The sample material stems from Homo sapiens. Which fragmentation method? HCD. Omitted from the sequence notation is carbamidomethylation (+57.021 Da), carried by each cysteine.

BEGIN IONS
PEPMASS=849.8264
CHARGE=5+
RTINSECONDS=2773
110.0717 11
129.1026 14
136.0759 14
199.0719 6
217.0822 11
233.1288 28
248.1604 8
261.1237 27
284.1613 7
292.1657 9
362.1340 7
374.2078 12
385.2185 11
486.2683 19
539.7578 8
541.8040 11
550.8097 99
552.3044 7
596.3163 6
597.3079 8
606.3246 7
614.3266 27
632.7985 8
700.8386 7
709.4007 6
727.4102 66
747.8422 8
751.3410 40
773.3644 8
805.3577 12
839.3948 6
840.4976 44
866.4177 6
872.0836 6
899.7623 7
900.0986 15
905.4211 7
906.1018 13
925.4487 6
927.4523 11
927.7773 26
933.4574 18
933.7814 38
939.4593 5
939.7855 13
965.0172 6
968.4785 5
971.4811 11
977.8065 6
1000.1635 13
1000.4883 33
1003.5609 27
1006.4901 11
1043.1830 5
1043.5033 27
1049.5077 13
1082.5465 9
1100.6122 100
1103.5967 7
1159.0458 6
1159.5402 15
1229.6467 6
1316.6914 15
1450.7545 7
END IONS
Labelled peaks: 248.1604 -> y2+ +TK, 385.2185 -> y3+ +H, 486.2683 -> y4+ +T, 614.3266 -> y5+ +Q, 727.4102 -> y6+ +I, 840.4976 -> y7+ +I, 1003.5609 -> y8+ +Y, 1100.6122 -> y9+ +P, 550.8097 -> y9++, 1229.6467 -> y10+ +E, 1316.6914 -> y11+ +S, 965.0172 -> y17++, 217.0822 -> b2+ +N[+0.9840]T, 539.7578 -> b10++, 632.7985 -> b11++ +W, 747.8422 -> b13++ +TE, 1159.0458 -> b21++, 872.0836 -> b24+++ +PTV, 939.4593 -> b26+++ +TT, 129.1026 -> y1-H2O+, 596.3163 -> y5-H2O+, 597.3079 -> y5-NH3+, 709.4007 -> y6-H2O+, 541.8040 -> y9-H2O++, 606.3246 -> y10-H2O++, 199.0719 -> b2-H2O+, 362.1340 -> b3-H2O+, 233.1288 -> int. PY-CO, 261.1237 -> int. PY, 292.1657 -> int. YK, 374.2078 -> int. PYI, 110.0717 -> imm H, 136.0759 -> imm Y, 939.7855 -> b26+++ isotope, 1159.5402 -> b21++ isotope
Sequence: N[+0.9840]TYKPAHGAHWTENSLGNSLHPTVTTISEPYIIQTHTK, strong
Modifications: deamidation on N1 | Theoretical neutral mass: 4244.0927 Da | Bonds covered: 17 of 37 | Source protein: Leucine-rich repeat-containing protein 4 (LRRC4, Q9HBW1) | Position in protein: 608-645 | Measured neutral mass: 4244.096 Da | Residues whose order the peaks leave open: N1-T2, Y3-H10, T12-E13, N14-H21, P22-V24, T37-K38